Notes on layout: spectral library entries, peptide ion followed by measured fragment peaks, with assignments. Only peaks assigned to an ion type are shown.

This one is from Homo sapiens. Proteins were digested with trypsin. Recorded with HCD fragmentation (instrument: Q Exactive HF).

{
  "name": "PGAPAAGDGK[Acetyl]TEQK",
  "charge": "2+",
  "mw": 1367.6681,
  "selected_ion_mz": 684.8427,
  "masses": [226.119,240.134,257.159,258.145,275.170,297.155,323.171,366.213,386.203,394.210,412.182,437.250,465.245,505.263,572.286,675.362,732.392,847.413,886.417,904.437,975.474,1046.515,1125.553,1143.566,1271.637],
  "heights": [951,352,115,164,130,123,149,114,139,211,163,134,191,191,882,173,539,168,70,726,727,438,86,1000,168],
  "label": ["b3","internal APA","y2-H2O","y2-NH3","y2","internal GAPA","b4","a5","y3-H2O","b5","internal PAAGD","a6","b6","y4","y11(2+)","y5","y6","y7","y8-H2O","y8","y9","y10","y11-H2O","y11","y13"]
}
Chance of being right: 99%